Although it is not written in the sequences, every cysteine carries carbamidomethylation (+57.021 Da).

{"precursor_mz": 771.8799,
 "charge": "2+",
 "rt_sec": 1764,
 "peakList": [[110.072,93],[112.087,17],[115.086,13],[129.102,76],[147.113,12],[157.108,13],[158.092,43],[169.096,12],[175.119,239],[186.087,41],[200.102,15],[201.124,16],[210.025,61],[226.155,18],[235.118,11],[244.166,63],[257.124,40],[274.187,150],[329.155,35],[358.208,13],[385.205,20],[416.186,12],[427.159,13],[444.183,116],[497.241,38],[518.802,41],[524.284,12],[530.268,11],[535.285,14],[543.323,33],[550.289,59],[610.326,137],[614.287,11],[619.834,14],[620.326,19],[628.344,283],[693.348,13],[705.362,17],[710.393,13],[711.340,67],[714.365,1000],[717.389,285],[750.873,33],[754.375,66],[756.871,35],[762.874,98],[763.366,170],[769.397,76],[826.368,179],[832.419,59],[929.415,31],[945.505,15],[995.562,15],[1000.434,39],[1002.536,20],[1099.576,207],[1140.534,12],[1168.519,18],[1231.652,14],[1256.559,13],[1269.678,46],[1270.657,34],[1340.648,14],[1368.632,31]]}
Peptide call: DGDRPGLDSSPASLR, 99%
Molecular formula: C62H103N21O25; Calculated mass: 1541.7434 Da; Bond coverage: 10 of 14; Measured neutral mass: 1541.745 Da; Order not shown by the fragments: G2-D3, P11-A12, S13-L14
Assigned peaks: 714.365 [y14^2+], 717.389 [y7], 628.344 [y12^2+], 175.119 [y1], 1099.576 [y11], 826.368 [b8], 763.366 [precursor-NH3^2+], 444.183 [b4], 762.874 [precursor-H2O^2+], 711.340 [b7], 550.289 [y11^2+], 832.419 [y8], 158.092 [y1-NH3], 1000.434 [b10], 329.155 [int(GDR)], 543.323 [y5], 1368.632 [b14], 1002.536 [y10], 1168.519 [b12], 705.362 [y14-H2O^2+], 112.087 [Imm-R-NH3], 201.124 [int(SL)], 945.505 [y9], 1340.648 [a14], 619.834 [y12-NH3^2+], 157.108 [y1-H2O], 427.159 [b4-NH3], 358.208 [y3-NH3], 169.096 [int(PA)], 1140.534 [a12], 416.186 [a4]

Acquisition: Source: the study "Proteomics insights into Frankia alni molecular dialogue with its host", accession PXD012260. Taxon: Frankia alni ACN14a. Sample details: strain: ACN14a. The peptides come from proteins digested with trypsin. Note that the instrument was Q Exactive.